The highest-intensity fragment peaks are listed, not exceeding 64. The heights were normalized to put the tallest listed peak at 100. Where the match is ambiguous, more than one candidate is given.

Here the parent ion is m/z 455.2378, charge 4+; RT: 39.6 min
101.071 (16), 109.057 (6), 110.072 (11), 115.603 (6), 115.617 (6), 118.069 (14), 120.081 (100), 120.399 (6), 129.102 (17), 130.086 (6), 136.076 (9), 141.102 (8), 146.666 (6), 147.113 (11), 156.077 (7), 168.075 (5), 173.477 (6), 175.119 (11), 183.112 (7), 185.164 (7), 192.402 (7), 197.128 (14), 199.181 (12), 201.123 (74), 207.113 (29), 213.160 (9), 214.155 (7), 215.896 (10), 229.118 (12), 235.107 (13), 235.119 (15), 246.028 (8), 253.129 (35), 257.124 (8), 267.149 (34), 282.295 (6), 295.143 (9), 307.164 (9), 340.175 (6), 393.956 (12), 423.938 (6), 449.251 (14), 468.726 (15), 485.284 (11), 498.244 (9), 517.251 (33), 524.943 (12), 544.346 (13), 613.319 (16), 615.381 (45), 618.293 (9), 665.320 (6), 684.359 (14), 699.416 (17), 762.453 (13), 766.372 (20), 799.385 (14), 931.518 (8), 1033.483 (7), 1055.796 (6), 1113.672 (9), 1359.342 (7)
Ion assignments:
* 175.119 = y_1+
* 613.319 = y_5+
* 307.164 = y_5++
* 684.359 = y_6+
* 799.385 = y_7+
* 468.726 = y_8++
* 517.251 = y_9++
* 618.293 = y_11++
* 229.118 = b_2+
* 201.123 = a_2+
* 101.071 = Imm-Q
* 110.072 = Imm-H
* 120.081 = Imm-F
Best candidate: DIQLITTPHDAPGFHR 0.99
Monoisotopic mass: 1816.9220 Da | Mass error: +0.0 ppm | Matched intensity: 37% | Bond coverage: 8 of 15 | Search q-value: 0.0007 | Observed mass: 1816.922 Da | Stretches of unproven order: D1-I2, Q3-I5, P12-H15

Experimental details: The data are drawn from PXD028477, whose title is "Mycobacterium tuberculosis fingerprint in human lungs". Species listed for the study: Homo sapiens and Mycobacterium tuberculosis H37Rv. EBC lyophilised; 35 µg protein in 5% SDS, TCEP/chloroacetamide, S-Trap trypsin digestion; nanoLC C18 50 cm, 60 min gradient, Q Exactive HF-X DDA top12 HCD; Mascot search against human and M. tuberculosis H37Rv. The sample: material: exhaled breath condensate; extract: total protein, trypsin digest. The proteins had been digested by trypsin. What were the spectra measured on? Q Exactive HF-X.